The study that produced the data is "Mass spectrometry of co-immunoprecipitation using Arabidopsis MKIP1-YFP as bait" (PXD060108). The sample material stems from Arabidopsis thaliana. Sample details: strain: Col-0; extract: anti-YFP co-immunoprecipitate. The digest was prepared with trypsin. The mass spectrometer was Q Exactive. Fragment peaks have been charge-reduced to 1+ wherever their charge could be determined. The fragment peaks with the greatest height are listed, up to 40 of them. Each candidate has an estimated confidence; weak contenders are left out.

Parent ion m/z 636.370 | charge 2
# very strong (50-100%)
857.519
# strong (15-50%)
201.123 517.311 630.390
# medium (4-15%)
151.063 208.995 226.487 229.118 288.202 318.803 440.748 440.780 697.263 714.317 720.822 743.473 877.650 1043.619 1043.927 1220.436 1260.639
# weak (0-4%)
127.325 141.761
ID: DISVNLLTQLR (0.99)
Mods: none
Calculated mass: 1270.7245 Da
Share of listed intensity explained: 71%
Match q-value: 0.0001
Order not fixed by the main ion series: D1-I2, S3-V4, T8-Q9, L10-R11
Matched peaks: a2 at 201.123, b2 at 229.118, y2 at 288.202, y4 at 517.311, y5 at 630.390, y6 at 743.473, y7 at 857.519, y9 at 1043.619